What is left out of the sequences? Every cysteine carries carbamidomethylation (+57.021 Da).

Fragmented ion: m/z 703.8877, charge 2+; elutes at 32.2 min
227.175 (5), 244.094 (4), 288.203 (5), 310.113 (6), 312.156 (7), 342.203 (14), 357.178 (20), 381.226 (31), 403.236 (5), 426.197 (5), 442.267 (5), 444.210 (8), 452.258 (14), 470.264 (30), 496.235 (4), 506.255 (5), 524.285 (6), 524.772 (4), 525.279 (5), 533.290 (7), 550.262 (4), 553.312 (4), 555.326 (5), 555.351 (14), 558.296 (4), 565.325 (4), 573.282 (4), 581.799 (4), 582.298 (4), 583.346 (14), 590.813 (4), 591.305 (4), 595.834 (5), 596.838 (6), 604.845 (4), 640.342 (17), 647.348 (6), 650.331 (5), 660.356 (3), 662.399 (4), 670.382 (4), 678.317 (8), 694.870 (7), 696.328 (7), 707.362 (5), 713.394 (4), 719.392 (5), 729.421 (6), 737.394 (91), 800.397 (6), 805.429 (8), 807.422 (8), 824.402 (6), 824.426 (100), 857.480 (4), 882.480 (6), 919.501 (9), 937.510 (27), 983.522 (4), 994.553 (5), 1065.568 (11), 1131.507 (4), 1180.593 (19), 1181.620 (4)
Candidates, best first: {"ILDQISPSTAPHK": "about even", "LLDQLSPSTAPHK": "about even"}
Observed mass: 1405.761 Da
Annotated peaks (best match): y3 (381.226), y4 (452.258), y5 (553.312), y6 (640.342), y7 (737.394), y8 (824.426), y9 (937.510), y10 (1065.568), y10 2+ (533.290), y11 (1180.593), y12 2+ (647.348), b2 (227.175), b3 (342.203), b4 (470.264), b5 (583.346), b6 (670.382), y6-NH3 2+ (312.156), y7-H2O (719.392), y9-H2O (919.501), y10-H2O 2+ (524.285), y10-NH3 2+ (524.772), y11-H2O 2+ (581.799), y11-NH3 2+ (582.298), a4 (442.267), a5 (555.351), parent-H2O 2+ (694.870), internal DQ (244.094), internal LDQ (357.178), internal DQIS (444.210)

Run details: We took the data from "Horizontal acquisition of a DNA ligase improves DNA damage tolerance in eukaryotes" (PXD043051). Taxon: Adineta vaga. Sample conditions: material: whole animal soluble protein extract. Enzyme: trypsin. Source instrument: timsTOF Pro.